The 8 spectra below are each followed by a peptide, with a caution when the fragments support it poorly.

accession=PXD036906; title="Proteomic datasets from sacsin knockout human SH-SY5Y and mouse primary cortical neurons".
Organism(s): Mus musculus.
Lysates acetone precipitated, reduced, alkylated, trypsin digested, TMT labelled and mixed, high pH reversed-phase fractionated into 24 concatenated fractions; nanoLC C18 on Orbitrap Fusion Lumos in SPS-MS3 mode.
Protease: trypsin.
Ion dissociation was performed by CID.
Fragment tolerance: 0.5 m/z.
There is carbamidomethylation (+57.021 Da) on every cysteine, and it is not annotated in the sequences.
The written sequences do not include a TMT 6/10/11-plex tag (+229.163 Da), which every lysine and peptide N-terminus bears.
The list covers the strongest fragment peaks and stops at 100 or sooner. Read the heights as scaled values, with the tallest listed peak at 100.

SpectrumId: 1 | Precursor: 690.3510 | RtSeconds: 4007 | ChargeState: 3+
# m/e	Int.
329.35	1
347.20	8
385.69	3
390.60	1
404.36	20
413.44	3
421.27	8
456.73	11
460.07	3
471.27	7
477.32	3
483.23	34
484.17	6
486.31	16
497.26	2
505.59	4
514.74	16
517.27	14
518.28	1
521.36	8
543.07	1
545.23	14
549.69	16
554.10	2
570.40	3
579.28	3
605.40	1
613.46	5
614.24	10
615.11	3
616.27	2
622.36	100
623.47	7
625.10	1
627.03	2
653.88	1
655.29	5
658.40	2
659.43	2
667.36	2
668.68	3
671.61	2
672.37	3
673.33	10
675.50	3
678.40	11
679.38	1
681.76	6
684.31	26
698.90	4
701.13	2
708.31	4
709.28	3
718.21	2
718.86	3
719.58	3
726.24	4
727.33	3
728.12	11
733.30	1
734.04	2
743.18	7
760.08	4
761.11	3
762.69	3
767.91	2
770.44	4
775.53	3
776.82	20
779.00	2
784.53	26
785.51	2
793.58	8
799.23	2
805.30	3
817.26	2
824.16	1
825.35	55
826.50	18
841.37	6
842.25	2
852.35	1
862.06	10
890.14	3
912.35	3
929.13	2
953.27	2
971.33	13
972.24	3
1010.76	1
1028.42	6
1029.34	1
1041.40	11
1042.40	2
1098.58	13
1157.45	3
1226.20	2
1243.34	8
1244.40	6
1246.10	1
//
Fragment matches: {"471.27": "b2", "483.23": "y5", "484.17": "y5 13C", "545.23": "y10^2", "614.24": "y6", "615.11": "y6 13C", "622.36": "y12^2", "701.13": "y7", "708.31": "b5-18", "726.24": "b5", "728.12": "b12^2", "784.53": "b13-18^2", "793.58": "b13^2", "825.35": "b6", "826.50": "b6 13C", "1243.34": "y12", "1244.40": "y12 13C"}
Match: IQPGTVPGCNNSMPGGPR isolated at M+1
Posterior probability: 99%
Close rivals: n/a
Mods: only the fixed ones | Matched intensity: 44% | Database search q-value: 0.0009

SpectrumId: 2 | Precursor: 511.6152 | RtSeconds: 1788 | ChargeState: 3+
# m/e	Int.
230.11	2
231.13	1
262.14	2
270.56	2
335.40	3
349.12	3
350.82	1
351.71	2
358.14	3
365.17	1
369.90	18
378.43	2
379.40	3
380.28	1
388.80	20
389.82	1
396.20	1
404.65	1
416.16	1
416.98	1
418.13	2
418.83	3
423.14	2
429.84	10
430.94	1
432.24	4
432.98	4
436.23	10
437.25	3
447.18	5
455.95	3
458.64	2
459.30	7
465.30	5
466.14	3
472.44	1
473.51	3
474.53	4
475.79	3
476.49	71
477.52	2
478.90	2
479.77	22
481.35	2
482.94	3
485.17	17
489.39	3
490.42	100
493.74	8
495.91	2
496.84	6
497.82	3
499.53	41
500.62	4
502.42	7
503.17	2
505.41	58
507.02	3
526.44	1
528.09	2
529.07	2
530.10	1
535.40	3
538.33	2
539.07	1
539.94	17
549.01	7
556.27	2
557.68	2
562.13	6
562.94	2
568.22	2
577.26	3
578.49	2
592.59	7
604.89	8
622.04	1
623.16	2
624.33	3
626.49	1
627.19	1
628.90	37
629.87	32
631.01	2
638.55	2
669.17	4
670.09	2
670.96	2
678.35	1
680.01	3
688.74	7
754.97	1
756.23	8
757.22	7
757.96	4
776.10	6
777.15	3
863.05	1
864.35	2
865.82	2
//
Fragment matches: {"349.12": "y3", "358.14": "b1", "388.80": "y8^2", "436.23": "y4", "437.25": "y4 13C", "490.42": "b8-18^2", "499.53": "b8^2", "505.41": "parent-18^3", "539.94": "b9-18^2", "669.17": "b4", "670.09": "b4 13C", "756.23": "b5"}
Match: QPLTSPGSVSSSR isolated at M+1
Posterior probability: 99%
Close rivals: n/a
Mods: only the fixed ones | Matched intensity: 38% | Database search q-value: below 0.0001

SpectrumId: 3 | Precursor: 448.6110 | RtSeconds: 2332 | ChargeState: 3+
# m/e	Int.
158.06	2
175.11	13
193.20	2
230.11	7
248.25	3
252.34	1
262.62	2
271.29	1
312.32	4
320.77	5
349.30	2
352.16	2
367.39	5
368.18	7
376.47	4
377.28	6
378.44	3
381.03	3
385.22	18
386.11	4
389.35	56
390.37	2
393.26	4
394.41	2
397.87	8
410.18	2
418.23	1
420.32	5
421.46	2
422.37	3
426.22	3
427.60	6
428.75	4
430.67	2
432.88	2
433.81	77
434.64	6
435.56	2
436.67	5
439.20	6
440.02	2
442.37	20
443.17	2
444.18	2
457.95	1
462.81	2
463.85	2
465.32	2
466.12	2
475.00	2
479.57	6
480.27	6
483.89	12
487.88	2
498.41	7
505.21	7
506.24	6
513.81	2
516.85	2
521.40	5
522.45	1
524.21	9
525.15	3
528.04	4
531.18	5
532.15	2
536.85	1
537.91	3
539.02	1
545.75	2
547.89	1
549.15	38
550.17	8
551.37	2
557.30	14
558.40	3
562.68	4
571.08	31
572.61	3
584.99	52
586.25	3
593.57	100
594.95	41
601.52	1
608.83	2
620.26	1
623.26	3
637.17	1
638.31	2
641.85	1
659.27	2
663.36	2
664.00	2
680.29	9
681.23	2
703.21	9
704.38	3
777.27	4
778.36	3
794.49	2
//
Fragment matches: {"175.11": "y1", "377.28": "b1", "385.22": "y3", "386.11": "y3 13C", "442.37": "parent-18^3", "483.89": "y9^2", "524.21": "y4-17", "525.15": "y4-17 13C", "549.15": "b3", "550.17": "b3 13C", "584.99": "b9^2", "703.21": "b5", "704.38": "b5 13C"}
Match: FATPGVRPLR isolated at M+1
Posterior probability: 99%
Close rivals: n/a
Mods: only the fixed ones | Matched intensity: 25% | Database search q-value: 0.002

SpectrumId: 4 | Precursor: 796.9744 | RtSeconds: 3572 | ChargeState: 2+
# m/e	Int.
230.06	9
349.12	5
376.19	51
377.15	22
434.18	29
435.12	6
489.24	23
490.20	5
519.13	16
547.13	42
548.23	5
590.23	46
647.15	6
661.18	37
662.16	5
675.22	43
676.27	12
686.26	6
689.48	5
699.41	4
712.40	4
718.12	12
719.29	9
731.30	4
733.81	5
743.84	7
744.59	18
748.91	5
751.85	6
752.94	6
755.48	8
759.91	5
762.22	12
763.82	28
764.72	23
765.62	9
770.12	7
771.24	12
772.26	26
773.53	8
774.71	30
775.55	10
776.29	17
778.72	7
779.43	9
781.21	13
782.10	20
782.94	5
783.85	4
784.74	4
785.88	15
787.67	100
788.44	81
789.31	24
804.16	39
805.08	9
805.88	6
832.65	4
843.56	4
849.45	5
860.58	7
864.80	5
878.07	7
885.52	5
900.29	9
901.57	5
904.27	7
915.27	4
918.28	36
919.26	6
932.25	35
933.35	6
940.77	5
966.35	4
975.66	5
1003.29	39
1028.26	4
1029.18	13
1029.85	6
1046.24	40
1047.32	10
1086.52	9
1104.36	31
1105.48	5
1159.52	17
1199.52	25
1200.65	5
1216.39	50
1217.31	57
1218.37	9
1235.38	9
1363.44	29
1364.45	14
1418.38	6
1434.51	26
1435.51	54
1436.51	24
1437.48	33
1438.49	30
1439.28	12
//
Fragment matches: {"349.12": "a1", "376.19": "y1", "434.18": "b2", "435.12": "b2 13C", "489.24": "y2", "490.20": "y2 13C", "519.13": "a3", "547.13": "b3", "548.23": "b3 13C", "590.23": "y3", "647.15": "a4", "661.18": "y4", "662.16": "y4 13C", "675.22": "b4", "676.27": "b4 13C", "771.24": "y5-18", "772.26": "y5-17", "787.67": "parent-18^2", "804.16": "b5", "805.08": "b5 13C", "900.29": "y6-18", "904.27": "a6", "915.27": "b6-17", "918.28": "y6", "919.26": "y6 13C", "932.25": "b6", "933.35": "b6 13C", "1003.29": "b7", "1028.26": "y7-18", "1046.24": "y7", "1047.32": "y7 13C", "1104.36": "b8", "1105.48": "b8 13C", "1159.52": "y8", "1199.52": "b9-18 or y9-17", "1216.39": "y9", "1217.31": "b9", "1218.37": "b9 13C"}
Match: FGLQEQATLK
Posterior probability: 99%
Close rivals: n/a
Mods: only the fixed ones | Matched intensity: 53% | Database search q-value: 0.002

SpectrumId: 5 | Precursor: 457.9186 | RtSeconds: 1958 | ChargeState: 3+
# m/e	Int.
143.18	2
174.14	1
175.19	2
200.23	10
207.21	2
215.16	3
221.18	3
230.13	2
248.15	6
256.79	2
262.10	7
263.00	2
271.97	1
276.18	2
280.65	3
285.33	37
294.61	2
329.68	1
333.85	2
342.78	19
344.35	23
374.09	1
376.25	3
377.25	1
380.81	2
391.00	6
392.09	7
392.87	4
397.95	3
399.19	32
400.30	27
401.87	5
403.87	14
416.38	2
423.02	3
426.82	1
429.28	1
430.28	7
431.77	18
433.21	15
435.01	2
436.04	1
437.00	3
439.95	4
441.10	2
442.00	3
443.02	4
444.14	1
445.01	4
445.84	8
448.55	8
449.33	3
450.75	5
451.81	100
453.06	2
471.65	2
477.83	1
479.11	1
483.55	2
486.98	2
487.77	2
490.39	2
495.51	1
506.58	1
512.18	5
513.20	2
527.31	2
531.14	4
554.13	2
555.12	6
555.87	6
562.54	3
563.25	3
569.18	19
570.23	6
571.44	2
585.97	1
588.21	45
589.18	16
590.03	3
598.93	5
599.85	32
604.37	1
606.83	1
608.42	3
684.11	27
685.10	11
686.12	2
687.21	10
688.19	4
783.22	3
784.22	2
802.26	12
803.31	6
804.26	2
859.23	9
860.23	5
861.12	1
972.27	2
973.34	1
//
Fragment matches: {"200.23": "y3^2", "262.10": "y2", "285.33": "y5^2", "342.78": "y6^2", "344.35": "b5^2", "392.09": "y7^2", "399.19": "y3", "451.81": "parent-18^3", "512.18": "y4", "513.20": "y4 13C", "569.18": "y5", "588.21": "b4", "589.18": "b4 13C", "598.93": "b10^2", "684.11": "y6", "685.10": "y6 13C", "687.21": "b5", "688.19": "b5 13C", "783.22": "y7", "784.22": "y7 13C", "802.26": "b6", "803.31": "b6 13C", "859.23": "b7", "860.23": "b7 13C", "972.27": "b8", "973.34": "b8 13C"}
Match: GGPFVDGIHSR isolated at M+1
Posterior probability: 99%
Close rivals: n/a
Mods: only the fixed ones | Matched intensity: 59% | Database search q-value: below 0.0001

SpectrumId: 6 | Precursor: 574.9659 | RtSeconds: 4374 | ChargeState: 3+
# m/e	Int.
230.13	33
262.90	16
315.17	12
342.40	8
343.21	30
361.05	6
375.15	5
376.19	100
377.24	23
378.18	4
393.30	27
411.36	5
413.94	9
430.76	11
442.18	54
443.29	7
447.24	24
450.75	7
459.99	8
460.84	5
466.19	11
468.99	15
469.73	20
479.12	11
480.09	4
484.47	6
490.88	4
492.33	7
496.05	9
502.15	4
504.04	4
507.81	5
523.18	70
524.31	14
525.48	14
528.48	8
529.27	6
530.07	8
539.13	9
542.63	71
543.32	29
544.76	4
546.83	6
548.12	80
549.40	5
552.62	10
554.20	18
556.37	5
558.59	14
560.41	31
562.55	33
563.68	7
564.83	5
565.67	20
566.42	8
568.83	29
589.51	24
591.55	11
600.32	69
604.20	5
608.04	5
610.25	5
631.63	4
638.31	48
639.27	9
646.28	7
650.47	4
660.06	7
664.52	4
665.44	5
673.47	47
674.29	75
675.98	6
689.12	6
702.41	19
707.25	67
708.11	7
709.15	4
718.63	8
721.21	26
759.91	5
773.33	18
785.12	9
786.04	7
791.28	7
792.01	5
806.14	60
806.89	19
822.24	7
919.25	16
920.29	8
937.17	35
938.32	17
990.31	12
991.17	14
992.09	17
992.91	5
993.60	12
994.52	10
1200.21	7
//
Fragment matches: {"376.19": "y1", "377.24": "y1 13C", "393.30": "y4^2", "450.75": "y5^2", "468.99": "b6^2", "523.18": "y2", "524.31": "y2 13C", "542.63": "b7^2", "565.67": "y7^2", "568.83": "parent-18^3", "600.32": "b8^2", "638.31": "y3", "639.27": "y3 13C", "674.29": "b9^2", "721.21": "b4", "822.24": "b5", "919.25": "b6-18", "937.17": "b6", "938.32": "b6 13C"}
Match: NFTETDFDFK isolated at M+1
Posterior probability: 99%
Close rivals: n/a
Mods: only the fixed ones | Matched intensity: 38% | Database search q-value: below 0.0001

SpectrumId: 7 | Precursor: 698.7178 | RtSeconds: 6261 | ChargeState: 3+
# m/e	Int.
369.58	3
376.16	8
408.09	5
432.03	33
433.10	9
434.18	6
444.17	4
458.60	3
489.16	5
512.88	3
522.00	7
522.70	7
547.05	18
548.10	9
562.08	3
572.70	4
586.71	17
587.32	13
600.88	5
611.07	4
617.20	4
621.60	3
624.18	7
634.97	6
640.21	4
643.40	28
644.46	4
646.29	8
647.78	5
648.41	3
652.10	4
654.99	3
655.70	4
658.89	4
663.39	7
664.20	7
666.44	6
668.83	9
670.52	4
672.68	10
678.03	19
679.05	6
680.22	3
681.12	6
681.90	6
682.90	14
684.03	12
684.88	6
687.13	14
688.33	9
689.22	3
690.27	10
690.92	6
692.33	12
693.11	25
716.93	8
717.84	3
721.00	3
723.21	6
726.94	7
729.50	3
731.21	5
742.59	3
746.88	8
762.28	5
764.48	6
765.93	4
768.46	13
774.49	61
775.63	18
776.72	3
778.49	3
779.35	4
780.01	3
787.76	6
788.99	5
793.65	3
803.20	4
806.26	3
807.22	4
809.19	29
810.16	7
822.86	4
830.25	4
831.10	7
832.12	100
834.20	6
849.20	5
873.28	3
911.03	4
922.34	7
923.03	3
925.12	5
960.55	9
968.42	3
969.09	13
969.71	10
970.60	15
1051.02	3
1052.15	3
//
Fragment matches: {"432.03": "y3", "433.10": "y3 13C", "547.05": "y4", "548.10": "y4 13C", "586.71": "b6^2", "587.32": "b1", "643.40": "b7^2", "716.93": "b8^2", "774.49": "b9^2", "809.19": "y6", "810.16": "y6 13C", "832.12": "b10^2", "922.34": "y7", "960.55": "b12^2"}
Match: KLNTQEIFDDWAR
Posterior probability: 99%
Close rivals: n/a
Mods: only the fixed ones | Matched intensity: 40% | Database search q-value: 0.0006

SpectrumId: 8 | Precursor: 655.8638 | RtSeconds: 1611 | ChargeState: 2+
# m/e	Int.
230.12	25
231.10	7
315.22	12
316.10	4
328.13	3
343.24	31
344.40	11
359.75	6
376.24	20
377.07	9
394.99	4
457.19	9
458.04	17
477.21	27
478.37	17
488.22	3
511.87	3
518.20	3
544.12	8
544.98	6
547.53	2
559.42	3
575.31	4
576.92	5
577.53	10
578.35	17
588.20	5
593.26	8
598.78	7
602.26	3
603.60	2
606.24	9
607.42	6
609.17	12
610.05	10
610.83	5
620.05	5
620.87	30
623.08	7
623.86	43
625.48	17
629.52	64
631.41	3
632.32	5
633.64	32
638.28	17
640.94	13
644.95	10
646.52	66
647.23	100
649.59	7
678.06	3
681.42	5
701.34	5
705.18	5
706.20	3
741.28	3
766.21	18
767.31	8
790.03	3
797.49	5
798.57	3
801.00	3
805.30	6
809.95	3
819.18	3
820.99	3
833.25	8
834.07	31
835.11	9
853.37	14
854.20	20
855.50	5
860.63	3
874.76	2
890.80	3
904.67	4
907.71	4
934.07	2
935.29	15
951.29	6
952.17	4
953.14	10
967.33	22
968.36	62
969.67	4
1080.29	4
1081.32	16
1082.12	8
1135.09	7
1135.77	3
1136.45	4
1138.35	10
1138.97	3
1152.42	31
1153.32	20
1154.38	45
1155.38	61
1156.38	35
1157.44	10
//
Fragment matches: {"315.22": "a1", "343.24": "b1", "376.24": "y1", "457.19": "b2", "477.21": "y2", "544.12": "b3", "588.20": "y3-18", "606.24": "y3", "646.52": "parent-18^2", "647.23": "parent-17^2", "766.21": "y4", "767.31": "y4 13C", "833.25": "b5", "853.37": "y5", "967.33": "y6"}
Match: LNSCETK isolated at M+1
Posterior probability: 75%
Close rivals: something unlisted - 25%